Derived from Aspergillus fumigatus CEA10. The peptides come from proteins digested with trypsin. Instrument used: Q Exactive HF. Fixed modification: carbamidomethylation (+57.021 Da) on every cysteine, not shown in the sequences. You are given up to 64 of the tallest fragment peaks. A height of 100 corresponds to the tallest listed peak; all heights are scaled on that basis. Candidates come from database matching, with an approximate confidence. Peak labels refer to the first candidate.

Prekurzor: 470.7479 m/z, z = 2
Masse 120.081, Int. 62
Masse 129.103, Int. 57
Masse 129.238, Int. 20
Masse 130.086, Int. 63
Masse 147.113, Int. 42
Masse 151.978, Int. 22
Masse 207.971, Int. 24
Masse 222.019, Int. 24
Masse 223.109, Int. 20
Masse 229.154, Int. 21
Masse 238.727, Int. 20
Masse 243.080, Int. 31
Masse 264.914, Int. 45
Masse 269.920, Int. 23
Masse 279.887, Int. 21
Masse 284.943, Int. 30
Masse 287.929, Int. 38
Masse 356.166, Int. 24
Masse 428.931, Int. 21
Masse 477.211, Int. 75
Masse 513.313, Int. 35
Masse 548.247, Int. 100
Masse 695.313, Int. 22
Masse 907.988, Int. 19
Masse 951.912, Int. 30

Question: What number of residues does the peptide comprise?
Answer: A total of 8 residues.

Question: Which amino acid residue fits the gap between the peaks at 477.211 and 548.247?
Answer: The match is alanine (A): gap 71.036, residue mass 71.037.

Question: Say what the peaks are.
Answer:
120.081 imm F
129.103 y1-H2O
130.086 y1-NH3
147.113 y1
229.154 y2-NH3
477.211 b4
548.247 b5
695.313 b6

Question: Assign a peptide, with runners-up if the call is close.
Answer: (pyro)-QIHDAFVK
Posterior probability: 98%

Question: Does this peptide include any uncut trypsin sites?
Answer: No.

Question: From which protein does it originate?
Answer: Uncharacterized protein (KXV57_006215, A0A229W892), residues 660 to 667.

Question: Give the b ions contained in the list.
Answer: b4, b5 and b6.

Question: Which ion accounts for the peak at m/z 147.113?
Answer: m/z 147.113 is labelled y1, which refers to the last residue (K), charge 1+.